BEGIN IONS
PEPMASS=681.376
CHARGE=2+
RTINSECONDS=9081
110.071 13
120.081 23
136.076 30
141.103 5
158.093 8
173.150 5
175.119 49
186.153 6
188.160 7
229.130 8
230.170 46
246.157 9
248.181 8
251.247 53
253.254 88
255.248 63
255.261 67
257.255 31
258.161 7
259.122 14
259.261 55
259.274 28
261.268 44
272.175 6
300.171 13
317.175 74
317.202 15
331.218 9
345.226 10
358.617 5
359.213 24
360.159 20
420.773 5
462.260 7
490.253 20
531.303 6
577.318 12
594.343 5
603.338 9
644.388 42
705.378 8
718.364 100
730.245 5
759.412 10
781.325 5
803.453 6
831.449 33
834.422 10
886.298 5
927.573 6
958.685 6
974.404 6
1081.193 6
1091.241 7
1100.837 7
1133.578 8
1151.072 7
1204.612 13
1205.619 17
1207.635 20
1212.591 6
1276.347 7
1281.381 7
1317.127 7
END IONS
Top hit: (+229.16)-EMIDLWVAR (confidence 99%)
Mods: a TMT 6/10/11-plex tag on the N-terminus; Molecular formula: C59[13C]4H101N14[15N]O16S; Monoisotopic mass: 1360.7376 Da; Cleavages seen: 8 of 8; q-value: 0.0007; From protein: Uncharacterized protein (MGAL_10B032488, A0A8B6H651); Position in protein: 178-186; Observed mass: 1360.737 Da
Matched peaks: 158.093 is y1-NH3, 175.119 is y1, 229.130 is y2-NH3, 230.170 is tag ion, 246.157 is y2, 331.218 is a1, 345.226 is y3, 359.213 is b1, 360.159 is internal MID, 462.260 is a2, 490.253 is b2, 531.303 is y4, 603.338 is b3, 644.388 is y5, 718.364 is b4, 759.412 is y6, 803.453 is a5, 831.449 is b5

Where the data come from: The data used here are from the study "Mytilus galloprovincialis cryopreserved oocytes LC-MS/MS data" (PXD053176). The origin of the sample is Mytilus galloprovincialis. Recorded for this sample: material: oocytes; multiplexed conditions: seawater control, DMSO 1.5 M, ethylene glycol 1.5 M, each cryoprotectant with flash freezing or monitored slow freezing; fraction: 5. Digestion of the proteins employed trypsin. The peptides were measured on LTQ Orbitrap Elite.